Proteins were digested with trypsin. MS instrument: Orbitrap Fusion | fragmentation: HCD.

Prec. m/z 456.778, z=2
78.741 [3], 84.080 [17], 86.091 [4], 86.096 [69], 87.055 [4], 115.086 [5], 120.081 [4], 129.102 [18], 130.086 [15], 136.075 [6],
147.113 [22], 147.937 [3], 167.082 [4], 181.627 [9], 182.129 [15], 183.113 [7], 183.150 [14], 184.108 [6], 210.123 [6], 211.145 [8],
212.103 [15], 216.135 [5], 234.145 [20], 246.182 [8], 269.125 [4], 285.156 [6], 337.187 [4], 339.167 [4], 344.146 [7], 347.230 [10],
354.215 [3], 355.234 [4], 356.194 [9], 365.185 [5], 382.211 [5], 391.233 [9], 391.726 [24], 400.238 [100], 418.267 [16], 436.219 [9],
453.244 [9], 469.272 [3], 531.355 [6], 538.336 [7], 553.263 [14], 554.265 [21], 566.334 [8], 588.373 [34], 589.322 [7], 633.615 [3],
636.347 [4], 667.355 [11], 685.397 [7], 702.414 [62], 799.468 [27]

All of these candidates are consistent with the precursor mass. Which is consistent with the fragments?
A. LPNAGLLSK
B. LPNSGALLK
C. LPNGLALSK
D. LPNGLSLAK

Answer: C (LPNGLALSK). How many b and y ions match? 10 for A, 6 for B, 12 for C and 9 for D.

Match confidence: 99%
Annotated peaks: y1 = 147.113, y2 = 234.145, y3 = 347.230, y4 = 418.267, y5 = 531.355, y6 = 588.373, y7 = 702.414, y8 = 799.468, y8(2+) = 400.238, b2 = 211.145, b4 = 382.211, b6 = 566.334, y1-H2O = 129.102, y1-NH3 = 130.086, y2-H2O = 216.135, y7-NH3 = 685.397, y8-H2O(2+) = 391.233, y8-NH3(2+) = 391.726, b4-NH3 = 365.185, a2 = 183.150, a4 = 354.215, a6 = 538.336, internal-PN-CO = 184.108, internal-PN = 212.103, internal-PNG = 269.125, internal-NGL = 285.156, internal-GLAL = 355.234, internal-NGLA = 356.194, internal-PNGLA = 453.244, imm. K-NH3 = 84.080, imm. L/I = 86.096, imm. N = 87.055